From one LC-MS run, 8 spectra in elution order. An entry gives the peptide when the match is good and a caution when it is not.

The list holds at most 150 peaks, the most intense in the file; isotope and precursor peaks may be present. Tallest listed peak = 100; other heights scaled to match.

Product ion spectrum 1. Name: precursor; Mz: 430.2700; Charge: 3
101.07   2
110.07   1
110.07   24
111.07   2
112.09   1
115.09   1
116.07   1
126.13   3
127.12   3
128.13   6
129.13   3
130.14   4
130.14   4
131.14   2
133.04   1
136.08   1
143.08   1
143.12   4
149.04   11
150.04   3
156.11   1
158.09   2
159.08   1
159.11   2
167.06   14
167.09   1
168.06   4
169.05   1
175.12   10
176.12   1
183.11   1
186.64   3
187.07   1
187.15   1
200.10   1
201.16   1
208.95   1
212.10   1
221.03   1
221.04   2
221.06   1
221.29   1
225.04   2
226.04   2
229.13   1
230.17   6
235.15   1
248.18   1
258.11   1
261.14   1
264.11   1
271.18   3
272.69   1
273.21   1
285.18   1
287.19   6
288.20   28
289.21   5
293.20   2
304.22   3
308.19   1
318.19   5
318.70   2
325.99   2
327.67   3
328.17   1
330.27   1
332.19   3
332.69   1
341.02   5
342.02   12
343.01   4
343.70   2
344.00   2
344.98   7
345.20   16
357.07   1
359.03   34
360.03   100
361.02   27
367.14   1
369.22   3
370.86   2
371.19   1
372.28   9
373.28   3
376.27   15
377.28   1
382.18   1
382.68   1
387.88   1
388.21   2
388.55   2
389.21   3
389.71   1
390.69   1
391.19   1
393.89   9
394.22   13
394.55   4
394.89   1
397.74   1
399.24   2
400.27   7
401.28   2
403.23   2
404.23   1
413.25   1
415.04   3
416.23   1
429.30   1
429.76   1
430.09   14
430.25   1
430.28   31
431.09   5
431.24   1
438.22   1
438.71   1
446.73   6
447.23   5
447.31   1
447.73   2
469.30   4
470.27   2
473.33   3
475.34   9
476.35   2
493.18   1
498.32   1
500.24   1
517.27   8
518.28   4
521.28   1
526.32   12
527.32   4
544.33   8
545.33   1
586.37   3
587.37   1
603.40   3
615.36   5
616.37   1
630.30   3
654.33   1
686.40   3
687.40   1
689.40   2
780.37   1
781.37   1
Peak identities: Imm-Q 101.07, reporter ion 126.13, reporter ion 127.12, reporter ion 128.13, reporter ion 129.13, reporter ion 130.14, reporter ion 130.14, reporter ion 131.14, tag ion 230.17, b4++ 308.19, a1+ 330.27, b5++ 343.70, y1+ 376.27, y1+ isotope 377.28, y2+ 475.34, y2+ isotope 476.35, b3-H2O+ 526.32, b3-H2O+ isotope 527.32, b3+ 544.33, b3+ isotope 545.33, y3-NH3+ 586.37, a4+ 587.37, y3+ 603.40, b4+ 615.36, b4+ isotope 616.37, b5+ 686.40, b5+ isotope 687.40
Rank 1: K(+229.16)ADAAQVK(+229.16) - 0.60; or (+229.16)-KADAAQVK(+229.16) - 0.05

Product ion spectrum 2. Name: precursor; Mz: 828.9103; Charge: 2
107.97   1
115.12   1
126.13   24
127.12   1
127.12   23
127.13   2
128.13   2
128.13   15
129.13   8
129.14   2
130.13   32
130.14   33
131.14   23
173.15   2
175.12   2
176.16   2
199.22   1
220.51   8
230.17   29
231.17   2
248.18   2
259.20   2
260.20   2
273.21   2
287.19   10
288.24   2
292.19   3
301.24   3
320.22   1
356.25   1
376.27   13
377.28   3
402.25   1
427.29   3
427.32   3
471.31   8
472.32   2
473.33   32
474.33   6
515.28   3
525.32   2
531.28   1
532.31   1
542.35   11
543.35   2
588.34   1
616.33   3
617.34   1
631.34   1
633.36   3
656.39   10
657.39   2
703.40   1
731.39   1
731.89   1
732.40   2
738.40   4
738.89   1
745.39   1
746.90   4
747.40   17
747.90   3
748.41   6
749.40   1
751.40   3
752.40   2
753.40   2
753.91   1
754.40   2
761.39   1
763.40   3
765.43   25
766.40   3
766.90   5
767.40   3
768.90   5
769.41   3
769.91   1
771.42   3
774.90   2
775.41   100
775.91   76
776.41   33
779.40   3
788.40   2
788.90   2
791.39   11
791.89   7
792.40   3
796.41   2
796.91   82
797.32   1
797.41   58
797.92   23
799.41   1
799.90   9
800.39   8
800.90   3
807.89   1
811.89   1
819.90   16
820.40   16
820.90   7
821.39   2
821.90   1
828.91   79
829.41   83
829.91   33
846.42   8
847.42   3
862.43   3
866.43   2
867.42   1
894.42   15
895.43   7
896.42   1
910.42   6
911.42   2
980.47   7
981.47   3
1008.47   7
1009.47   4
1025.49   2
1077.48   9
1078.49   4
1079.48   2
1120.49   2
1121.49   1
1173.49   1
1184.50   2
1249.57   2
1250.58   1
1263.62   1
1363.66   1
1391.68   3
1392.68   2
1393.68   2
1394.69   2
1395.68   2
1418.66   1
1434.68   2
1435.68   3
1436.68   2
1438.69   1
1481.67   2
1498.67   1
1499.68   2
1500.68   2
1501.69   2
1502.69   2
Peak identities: reporter ion 126.13, reporter ion 127.12, reporter ion 127.12, reporter ion 127.13, reporter ion 128.13, reporter ion 128.13, reporter ion 129.13, reporter ion 129.14, reporter ion 130.13, reporter ion 130.14, reporter ion 131.14, tag ion 230.17, tag ion isotope 231.17, a1+ 259.20, b1+ 287.19, a2+ 356.25, y1+ 376.27, y1+ isotope 377.28, y2+ 473.33, y2+ isotope 474.33, b3+ 531.28, y3-NH3+ 616.33, y3-NH3+ isotope 617.34, y3+ 633.36, b5-CH4SO+ 731.39, y4+ 747.40, y4+ isotope 748.41, y4+ 2nd isotope 749.40, prec-CH4SO++ 796.91, prec-CH4SO++ isotope 797.41, prec-CH4SO++ 2nd isotope 797.92, prec-H2O++ 819.90, prec-H2O++ isotope 820.40, prec-H2O++ 2nd isotope 820.90, prec++ 828.91, prec++ isotope 829.41, prec++ 2nd isotope 829.91, b6-CH4SO+ 846.42, b6-CH4SO+ isotope 847.42, y5+ 862.43, b6+ 910.42, b6+ isotope 911.42, y6-NH3+ 1008.47, y6-NH3+ isotope 1009.47, y6+ 1025.49, b8-CH4SO+ 1120.49, b8-CH4SO+ isotope 1121.49, b8+ 1184.50
Rank 1: (+229.16)-GPM(+15.99)TYN(+0.98)NC(+57.02)PK(+229.16) - 0.98
Theoretical neutral mass: 1655.8053 Da | Protein match: cytochrome-c3 hydrogenase (DQK91_07030, A0A6P1ZIM3) | Protein's organism: Oceanidesulfovibrio marinus | Stretches of unproven order: P2-M3

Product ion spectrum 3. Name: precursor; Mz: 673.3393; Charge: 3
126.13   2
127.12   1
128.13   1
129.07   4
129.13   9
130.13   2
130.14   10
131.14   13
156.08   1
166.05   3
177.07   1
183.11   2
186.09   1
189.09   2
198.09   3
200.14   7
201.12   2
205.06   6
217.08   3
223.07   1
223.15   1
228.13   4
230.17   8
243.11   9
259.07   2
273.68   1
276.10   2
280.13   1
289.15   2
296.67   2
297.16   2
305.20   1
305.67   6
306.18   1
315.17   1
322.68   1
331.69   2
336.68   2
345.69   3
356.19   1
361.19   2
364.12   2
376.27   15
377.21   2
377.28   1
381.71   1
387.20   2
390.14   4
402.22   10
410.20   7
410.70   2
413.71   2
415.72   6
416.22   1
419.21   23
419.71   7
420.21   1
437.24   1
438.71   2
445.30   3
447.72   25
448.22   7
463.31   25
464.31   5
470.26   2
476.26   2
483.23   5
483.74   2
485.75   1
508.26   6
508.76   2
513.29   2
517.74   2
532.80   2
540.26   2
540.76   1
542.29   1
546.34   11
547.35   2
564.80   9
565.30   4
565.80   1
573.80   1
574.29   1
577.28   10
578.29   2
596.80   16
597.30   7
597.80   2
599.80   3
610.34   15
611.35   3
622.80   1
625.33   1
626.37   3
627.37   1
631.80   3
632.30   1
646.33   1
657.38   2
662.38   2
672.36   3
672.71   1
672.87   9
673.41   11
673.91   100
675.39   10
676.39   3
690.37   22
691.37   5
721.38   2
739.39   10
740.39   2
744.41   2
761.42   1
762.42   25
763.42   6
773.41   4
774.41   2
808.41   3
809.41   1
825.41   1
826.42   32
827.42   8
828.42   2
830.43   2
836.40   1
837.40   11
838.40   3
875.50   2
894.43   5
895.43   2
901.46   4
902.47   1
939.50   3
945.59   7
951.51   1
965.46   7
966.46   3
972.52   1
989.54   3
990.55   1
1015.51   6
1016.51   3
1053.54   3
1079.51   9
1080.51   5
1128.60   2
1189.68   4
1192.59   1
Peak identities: reporter ion 126.13, reporter ion 127.12, reporter ion 128.13, reporter ion 129.13, reporter ion 130.13, reporter ion 130.14, reporter ion 131.14, y2-H2O++ 223.15, tag ion 230.17, int. GAN 243.11, y3-CH4SO++ 273.68, y3-H2O++ 296.67, int. NIS-H2O 297.16, y3++ 305.67, y3++ isotope 306.18, int. NIS 315.17, int. GANI 356.19, y4-H2O++ 361.19, int. SEM(+15.99) 364.12, y1+ 376.27, y1+ isotope 377.28, y5-CH4SO++ 381.71, y5++ 413.71, y2-H2O+ 445.30, y2+ 463.31, y2+ isotope 464.31, y6++ 470.26, y3-CH4SO+ 546.34, y3-CH4SO+ isotope 547.35, y3+ 610.34, y3+ isotope 611.35, y4-CH4SO+ 675.39, y4-CH4SO+ isotope 676.39, y4-H2O+ 721.38, y4+ 739.39, y4+ isotope 740.39, y5-CH4SO+ 762.42, y5-CH4SO+ isotope 763.42, y5-H2O+ 808.41, a5+ 809.41, y5+ 826.42, y5+ isotope 827.42, y5+ 2nd isotope 828.42, b5+ 837.40, b5+ isotope 838.40, y6-CH4SO+ 875.50, b6+ 894.43, b6+ isotope 895.43, y6+ 939.50, b7+ 965.46, b7+ isotope 966.46, y7-CH4SO+ 989.54, y7-CH4SO+ isotope 990.55, y7+ 1053.54, b8+ 1079.51, b8+ isotope 1080.51, b9+ 1192.59
Rank 1: (+229.16)-M(+31.99)AEIMGANISEM(+15.99)SK(+229.16) - 0.60; or (+229.16)-MAEIM(+31.99)GANISEM(+15.99)SK(+229.16) - 0.30
Protein match: Iron-containing alcohol dehydrogenase (DQK91_21595, A0A6P1Z9T4) | Protein's organism: Oceanidesulfovibrio marinus

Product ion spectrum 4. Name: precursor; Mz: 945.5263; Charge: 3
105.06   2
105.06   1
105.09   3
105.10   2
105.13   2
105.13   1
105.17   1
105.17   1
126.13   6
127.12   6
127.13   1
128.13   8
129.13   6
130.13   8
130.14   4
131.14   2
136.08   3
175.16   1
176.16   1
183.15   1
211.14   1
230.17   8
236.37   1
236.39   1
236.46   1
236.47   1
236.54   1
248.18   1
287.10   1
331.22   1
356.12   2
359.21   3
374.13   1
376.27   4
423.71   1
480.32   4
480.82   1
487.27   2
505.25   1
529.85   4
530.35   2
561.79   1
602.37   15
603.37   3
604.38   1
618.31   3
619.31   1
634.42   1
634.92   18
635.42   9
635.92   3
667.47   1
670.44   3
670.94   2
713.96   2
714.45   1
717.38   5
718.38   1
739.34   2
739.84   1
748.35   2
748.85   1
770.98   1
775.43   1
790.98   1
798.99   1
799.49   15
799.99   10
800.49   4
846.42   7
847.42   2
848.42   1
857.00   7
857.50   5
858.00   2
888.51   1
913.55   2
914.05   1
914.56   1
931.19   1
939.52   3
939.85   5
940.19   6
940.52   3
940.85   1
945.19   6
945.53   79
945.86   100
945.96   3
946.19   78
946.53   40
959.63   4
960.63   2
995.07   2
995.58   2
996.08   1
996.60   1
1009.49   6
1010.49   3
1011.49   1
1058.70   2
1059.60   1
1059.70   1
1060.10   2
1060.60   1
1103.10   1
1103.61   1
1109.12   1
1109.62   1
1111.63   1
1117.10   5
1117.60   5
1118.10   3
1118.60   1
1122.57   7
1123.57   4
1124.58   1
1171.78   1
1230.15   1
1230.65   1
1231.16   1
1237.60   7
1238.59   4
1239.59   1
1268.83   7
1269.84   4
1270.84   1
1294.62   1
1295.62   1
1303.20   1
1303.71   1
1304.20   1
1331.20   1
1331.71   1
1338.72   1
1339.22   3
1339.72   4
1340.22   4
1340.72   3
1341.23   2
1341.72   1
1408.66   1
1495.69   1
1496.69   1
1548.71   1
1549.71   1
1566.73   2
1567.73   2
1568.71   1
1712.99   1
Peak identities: reporter ion 126.13, reporter ion 127.12, reporter ion 127.13, reporter ion 128.13, reporter ion 129.13, reporter ion 130.13, reporter ion 130.14, reporter ion 131.14, Imm-Y 136.08, int. PI-CO 183.15, int. PI 211.14, tag ion 230.17, int. N(+0.98)GN 287.10, a1+ 331.22, b1+ 359.21, int. N(+0.98)GNS 374.13, y1+ 376.27, y4++ 480.32, y4++ isotope 480.82, b2+ 487.27, y5++ 529.85, y5++ isotope 530.35, y3+ 602.37, y3+ isotope 603.37, y3+ 2nd isotope 604.38, b3+ 618.31, b3+ isotope 619.31, y7++ 634.92, y7++ isotope 635.42, y7++ 2nd isotope 635.92, int. PIVK(+229.16) 667.47, y8++ 670.44, y8++ isotope 670.94, y9++ 713.96, y9++ isotope 714.45, b4+ 717.38, b4+ isotope 718.38, y10++ 770.98, y11-NH3++ 790.98, y11++ 799.49, y11++ isotope 799.99, y11++ 2nd isotope 800.49, b5+ 846.42, b5+ isotope 847.42, b5+ 2nd isotope 848.42, y12++ 857.00, y12++ isotope 857.50, y12++ 2nd isotope 858.00, y13++ 913.55, y13++ isotope 914.05, prec-H2O+++ 939.52, prec-H2O+++ isotope 939.85, prec-H2O+++ 2nd isotope 940.19, prec-H2O+++ 3rd isotope 940.52, prec+++ 945.53, prec+++ isotope 945.86, prec+++ 2nd isotope 946.19, prec+++ 3rd isotope 946.53, y4+ 959.63, y4+ isotope 960.63, y14++ 995.07, y14++ isotope 995.58, y14++ 2nd isotope 996.08, b6+ 1009.49, b6+ isotope 1010.49, b6+ 2nd isotope 1011.49, y5+ 1058.70, y15++ 1059.60, y5+ isotope 1059.70, y15++ isotope 1060.10, y15++ 2nd isotope 1060.60, y16++ 1109.12, y16++ isotope 1109.62, b16++ 1117.10, b16++ isotope 1117.60, b16++ 2nd isotope 1118.10, b16++ 3rd isotope 1118.60, b7+ 1122.57, b7+ isotope 1123.57, b7+ 2nd isotope 1124.58, y6+ 1171.78, b18++ 1230.15, b18++ isotope 1230.65, b18++ 2nd isotope 1231.16, b8+ 1237.60, b8+ isotope 1238.59, y7+ 1268.83, y7+ isotope 1269.84, y7+ 2nd isotope 1270.84, b9+ 1294.62, b9+ isotope 1295.62, b10+ 1408.66, b11+ 1495.69, b11+ isotope 1496.69, b12-H2O+ 1548.71, b12-H2O+ isotope 1549.71, b12+ 1566.73, b12+ isotope 1567.73, y12+ 1712.99
Rank 1: (+229.16)-EQMVEYLN(+0.98)GNSAPIVK(+229.16)PEK(+229.16) - 0.99
Theoretical neutral mass: 2833.5504 Da | Stretches of unproven order: P17-E18

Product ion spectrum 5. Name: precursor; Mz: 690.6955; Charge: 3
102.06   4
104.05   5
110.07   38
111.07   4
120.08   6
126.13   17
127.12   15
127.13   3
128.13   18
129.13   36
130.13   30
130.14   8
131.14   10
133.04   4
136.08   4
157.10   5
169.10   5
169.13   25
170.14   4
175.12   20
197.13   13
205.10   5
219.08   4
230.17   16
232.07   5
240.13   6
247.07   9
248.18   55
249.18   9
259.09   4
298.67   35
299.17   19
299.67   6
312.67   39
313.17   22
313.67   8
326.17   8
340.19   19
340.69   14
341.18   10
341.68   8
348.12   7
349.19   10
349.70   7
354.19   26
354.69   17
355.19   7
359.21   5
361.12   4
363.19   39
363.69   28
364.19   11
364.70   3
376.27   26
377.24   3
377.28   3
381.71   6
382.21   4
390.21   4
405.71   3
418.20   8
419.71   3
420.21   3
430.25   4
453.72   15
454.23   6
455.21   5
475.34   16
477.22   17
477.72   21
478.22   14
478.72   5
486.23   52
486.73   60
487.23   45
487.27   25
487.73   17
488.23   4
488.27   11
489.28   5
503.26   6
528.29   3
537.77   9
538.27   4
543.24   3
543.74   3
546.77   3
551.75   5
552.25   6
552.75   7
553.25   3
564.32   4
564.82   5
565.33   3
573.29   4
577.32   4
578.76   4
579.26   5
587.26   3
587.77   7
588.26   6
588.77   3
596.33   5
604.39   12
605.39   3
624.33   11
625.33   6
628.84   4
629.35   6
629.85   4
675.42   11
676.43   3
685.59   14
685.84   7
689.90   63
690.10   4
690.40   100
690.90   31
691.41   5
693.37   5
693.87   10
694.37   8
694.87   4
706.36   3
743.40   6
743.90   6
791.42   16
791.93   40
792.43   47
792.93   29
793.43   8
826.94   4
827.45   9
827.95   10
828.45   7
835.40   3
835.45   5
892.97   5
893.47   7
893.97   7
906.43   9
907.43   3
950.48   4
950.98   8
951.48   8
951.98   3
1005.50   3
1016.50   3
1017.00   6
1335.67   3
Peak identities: Imm-E 102.06, Imm-M 104.05, reporter ion 126.13, reporter ion 127.12, reporter ion 127.13, reporter ion 128.13, reporter ion 129.13, reporter ion 130.13, reporter ion 130.14, reporter ion 131.14, Imm-C(cam) 133.04, tag ion 230.17, y1+ 376.27, y1+ isotope 377.28, y2+ 475.34, b3+ 577.32, y3+ 604.39, y3+ isotope 605.39, y4+ 675.42, y4+ isotope 676.43, b4+ 706.36, b5+ 835.40, y5+ 835.45, b7+ 1005.50
Rank 1: (+229.16)-M(+15.99)SIEEAVSAAC(+57.02)AEVK(+229.16) picked at isotope +1 - 0.90
Theoretical neutral mass: 2068.0586 Da | Protein match: Amidophosphoribosyltransferase (purF, A0A6P1ZEC1) | Protein's organism: Oceanidesulfovibrio marinus | Stretches of unproven order: M1-I3, A6-V7, S8-A10

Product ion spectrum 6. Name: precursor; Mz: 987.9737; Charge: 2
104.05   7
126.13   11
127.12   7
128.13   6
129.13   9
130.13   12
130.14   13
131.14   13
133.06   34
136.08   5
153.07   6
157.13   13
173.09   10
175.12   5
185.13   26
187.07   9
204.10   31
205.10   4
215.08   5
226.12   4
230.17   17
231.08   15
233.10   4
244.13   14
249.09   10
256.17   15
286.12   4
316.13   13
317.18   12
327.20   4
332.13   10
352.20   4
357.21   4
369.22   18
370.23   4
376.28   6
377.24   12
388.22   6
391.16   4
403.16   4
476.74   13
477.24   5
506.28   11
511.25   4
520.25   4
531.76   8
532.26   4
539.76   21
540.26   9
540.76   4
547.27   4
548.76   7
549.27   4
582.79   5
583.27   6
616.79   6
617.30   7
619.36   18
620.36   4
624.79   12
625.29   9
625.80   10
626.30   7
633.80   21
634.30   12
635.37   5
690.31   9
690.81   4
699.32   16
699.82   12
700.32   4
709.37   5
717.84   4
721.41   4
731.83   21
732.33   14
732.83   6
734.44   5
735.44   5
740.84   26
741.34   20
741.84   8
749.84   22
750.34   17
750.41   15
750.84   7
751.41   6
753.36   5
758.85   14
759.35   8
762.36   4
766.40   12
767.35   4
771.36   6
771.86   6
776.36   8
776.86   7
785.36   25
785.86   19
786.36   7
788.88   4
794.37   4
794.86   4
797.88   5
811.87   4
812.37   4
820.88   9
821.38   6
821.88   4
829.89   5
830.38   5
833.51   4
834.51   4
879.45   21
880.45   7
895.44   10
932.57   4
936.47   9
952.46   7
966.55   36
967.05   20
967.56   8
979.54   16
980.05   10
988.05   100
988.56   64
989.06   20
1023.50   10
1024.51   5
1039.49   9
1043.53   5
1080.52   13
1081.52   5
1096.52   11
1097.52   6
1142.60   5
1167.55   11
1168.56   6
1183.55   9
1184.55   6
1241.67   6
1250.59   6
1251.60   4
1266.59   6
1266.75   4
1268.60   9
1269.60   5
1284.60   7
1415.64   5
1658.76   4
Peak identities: Imm-M 104.05, reporter ion 126.13, reporter ion 127.12, reporter ion 128.13, reporter ion 129.13, reporter ion 130.13, reporter ion 130.14, reporter ion 131.14, y1+ 133.06, y2-NH3+ 187.07, y2+ 204.10, y2+ isotope 205.10, int. TAA-H2O 226.12, tag ion 230.17, int. TAA 244.13, int. AAL 256.17, y3+ 317.18, int. AALA 327.20, int. TAAL 357.21, b1+ 377.24, y4+ 388.22, b2+ 506.28, b3+ 619.36, b3+ isotope 620.36, b4+ 766.40, b5+ 895.44, b6+ 952.46, b7+ 1039.49, b8+ 1096.52, b8+ isotope 1097.52, b9+ 1183.55, b9+ isotope 1184.55, b10-H2O+ 1266.59, b10+ 1284.60, b11+ 1415.64, b14+ 1658.76
Rank 1: (+229.16)-FELM(+15.99)EGSGSTMTAALAN - 0.90; or (+229.16)-FELMEGSGSTM(+15.99)TAALAN - 0.10
Theoretical neutral mass: 1973.9277 Da | Stretches of unproven order: T12-A13

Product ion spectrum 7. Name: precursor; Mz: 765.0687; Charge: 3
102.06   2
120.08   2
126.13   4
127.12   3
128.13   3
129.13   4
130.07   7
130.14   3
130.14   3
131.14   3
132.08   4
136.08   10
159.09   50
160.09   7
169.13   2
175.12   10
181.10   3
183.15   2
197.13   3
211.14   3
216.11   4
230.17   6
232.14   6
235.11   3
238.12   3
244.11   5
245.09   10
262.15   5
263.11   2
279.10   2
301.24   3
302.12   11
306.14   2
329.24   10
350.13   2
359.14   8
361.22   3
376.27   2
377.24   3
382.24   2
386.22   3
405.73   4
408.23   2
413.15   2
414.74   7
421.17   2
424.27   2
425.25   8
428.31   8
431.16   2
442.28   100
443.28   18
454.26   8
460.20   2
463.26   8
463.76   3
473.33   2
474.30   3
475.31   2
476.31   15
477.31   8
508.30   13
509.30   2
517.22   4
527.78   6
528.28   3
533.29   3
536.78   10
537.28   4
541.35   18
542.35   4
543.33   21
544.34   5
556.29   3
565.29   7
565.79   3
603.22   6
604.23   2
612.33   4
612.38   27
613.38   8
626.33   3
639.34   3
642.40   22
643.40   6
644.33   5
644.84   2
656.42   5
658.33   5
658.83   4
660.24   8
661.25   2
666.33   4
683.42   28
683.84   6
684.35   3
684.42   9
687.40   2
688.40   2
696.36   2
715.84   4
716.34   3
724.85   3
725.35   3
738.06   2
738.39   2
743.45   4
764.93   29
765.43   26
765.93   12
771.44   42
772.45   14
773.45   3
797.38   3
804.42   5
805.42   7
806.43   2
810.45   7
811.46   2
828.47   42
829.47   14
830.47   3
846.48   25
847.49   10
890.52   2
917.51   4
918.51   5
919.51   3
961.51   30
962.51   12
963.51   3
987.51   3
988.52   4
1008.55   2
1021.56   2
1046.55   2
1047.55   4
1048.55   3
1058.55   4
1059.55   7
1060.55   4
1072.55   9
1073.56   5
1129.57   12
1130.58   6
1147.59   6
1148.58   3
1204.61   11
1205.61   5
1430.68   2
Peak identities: Imm-E 102.06, Imm-F 120.08, reporter ion 126.13, reporter ion 127.12, reporter ion 128.13, reporter ion 129.13, reporter ion 130.14, reporter ion 130.14, reporter ion 131.14, Imm-W 159.09, Imm-W isotope 160.09, y1+ 175.12, tag ion 230.17, y2+ 262.15, y3+ 361.22, b1+ 377.24, y4+ 474.30, y4+ isotope 475.31, b2+ 476.31, b2+ isotope 477.31, b4+ 687.40, b4+ isotope 688.40, y7+ 804.42, y7+ isotope 805.42, y7+ 2nd isotope 806.43, y8+ 917.51, y8+ isotope 918.51, y8+ 2nd isotope 919.51, b7+ 987.51, b7+ isotope 988.52, y9+ 1046.55, y9+ isotope 1047.55, y9+ 2nd isotope 1048.55, b8+ 1058.55, b8+ isotope 1059.55, b8+ 2nd isotope 1060.55
Rank 1: (+229.16)-FVPNQGDAWELSQDLVSR picked at isotope +3 - 0.90
Theoretical neutral mass: 2289.1593 Da | Protein match: Maltokinase (treS, A0A6P1ZFK0) | Protein's organism: Oceanidesulfovibrio marinus | Stretches of unproven order: P3-N4, Q5-D7, S12-D14

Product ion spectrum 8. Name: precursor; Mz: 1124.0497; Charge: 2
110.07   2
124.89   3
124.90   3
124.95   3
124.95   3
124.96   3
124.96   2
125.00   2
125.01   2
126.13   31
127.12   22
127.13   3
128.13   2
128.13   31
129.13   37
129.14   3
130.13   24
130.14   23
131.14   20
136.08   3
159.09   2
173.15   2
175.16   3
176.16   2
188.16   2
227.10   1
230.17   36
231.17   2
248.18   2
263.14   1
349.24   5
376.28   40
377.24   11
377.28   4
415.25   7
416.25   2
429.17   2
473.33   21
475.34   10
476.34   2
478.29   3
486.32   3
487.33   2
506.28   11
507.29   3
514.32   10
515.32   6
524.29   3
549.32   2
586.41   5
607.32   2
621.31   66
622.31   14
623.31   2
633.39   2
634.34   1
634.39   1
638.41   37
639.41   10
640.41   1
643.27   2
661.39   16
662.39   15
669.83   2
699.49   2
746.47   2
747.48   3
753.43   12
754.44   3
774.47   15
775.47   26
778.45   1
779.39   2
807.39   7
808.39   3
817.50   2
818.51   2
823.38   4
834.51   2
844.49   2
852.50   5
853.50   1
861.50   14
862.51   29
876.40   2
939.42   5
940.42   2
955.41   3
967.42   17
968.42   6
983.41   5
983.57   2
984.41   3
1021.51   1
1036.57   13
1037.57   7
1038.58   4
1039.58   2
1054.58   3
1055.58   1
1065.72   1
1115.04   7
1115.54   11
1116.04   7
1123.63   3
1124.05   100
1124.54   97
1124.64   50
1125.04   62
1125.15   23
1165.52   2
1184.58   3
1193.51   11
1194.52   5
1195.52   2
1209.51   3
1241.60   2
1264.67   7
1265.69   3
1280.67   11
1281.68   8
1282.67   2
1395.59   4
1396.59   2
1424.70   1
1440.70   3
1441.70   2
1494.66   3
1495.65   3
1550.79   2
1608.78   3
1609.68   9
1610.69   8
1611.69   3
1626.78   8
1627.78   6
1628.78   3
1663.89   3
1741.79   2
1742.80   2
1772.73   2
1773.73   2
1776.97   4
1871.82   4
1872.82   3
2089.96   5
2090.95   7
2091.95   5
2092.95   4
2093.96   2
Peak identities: reporter ion 126.13, reporter ion 127.12, reporter ion 127.13, reporter ion 128.13, reporter ion 128.13, reporter ion 129.13, reporter ion 129.14, reporter ion 130.13, reporter ion 130.14, reporter ion 131.14, Imm-Y 136.08, Imm-W 159.09, int. PE 227.10, tag ion 230.17, tag ion isotope 231.17, int. YV 263.14, a1+ 349.24, y1+ 376.28, b1+ 377.24, y1+ isotope 377.28, int. PEW(+15.99) 429.17, y2+ 475.34, y2+ isotope 476.34, a2+ 478.29, b2+ 506.28, b2+ isotope 507.29, b3+ 621.31, b3+ isotope 622.31, b3+ 2nd isotope 623.31, y3+ 638.41, y3+ isotope 639.41, y3+ 2nd isotope 640.41, int. PEW(+15.99)VD 643.27, y4+ 753.43, y4+ isotope 754.44, a4+ 779.39, b4+ 807.39, b4+ isotope 808.39, y5+ 852.50, y5+ isotope 853.50, a5+ 939.42, a5+ isotope 940.42, b5+ 967.42, b5+ isotope 968.42, y6-H2O+ 1036.57, y6-H2O+ isotope 1037.57, y6-H2O+ 2nd isotope 1038.58, y6-H2O+ 3rd isotope 1039.58, y6+ 1054.58, y6+ isotope 1055.58, prec-H2O++ 1115.04, prec-NH3++ 1115.54, prec-NH3++ isotope 1116.04, prec++ 1124.05, prec++ isotope 1124.54, prec++ 2nd isotope 1125.04, a7+ 1165.52, b7+ 1193.51, b7+ isotope 1194.52, b7+ 2nd isotope 1195.52, y8+ 1280.67, y8+ isotope 1281.68, y8+ 2nd isotope 1282.67, b8+ 1395.59, b8+ isotope 1396.59, y9+ 1440.70, y9+ isotope 1441.70, b9+ 1494.66, y10-H2O+ 1608.78, b10+ 1609.68, b10+ isotope 1610.69, b10+ 2nd isotope 1611.69, y10+ 1626.78, y10+ isotope 1627.78, y10+ 2nd isotope 1628.78, y11+ 1741.79, y11+ isotope 1742.80, b11+ 1772.73, b11+ isotope 1773.73, b12+ 1871.82, b12+ isotope 1872.82
Rank 1: (+229.16)-FEDWC(+57.02)PEW(+15.99)VDYVK(+229.16) - 0.75

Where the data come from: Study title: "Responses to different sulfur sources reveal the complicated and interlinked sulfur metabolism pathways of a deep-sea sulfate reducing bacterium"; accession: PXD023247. The origin of the sample is Oceanidesulfovibrio marinus. A sulfate-reducing bacterium isolated from deep-sea cold seep sediment was grown in sulfate-reducing medium with different added sulfur sources (sulfate, thiosulfate, sulfite, sulfide) or incubated in situ at a cold seep versus the laboratory, and its proteome was compared by TMT-labelled quantitative proteomics. The runs are high-pH reverse-phase fractions of a pooled TMT-labelled peptide mixture. Experimental condition: run type: fraction series; strain: CS1; material: cells. Digestion: trypsin. Spectra were recorded on Q Exactive Plus using HCD fragmentation.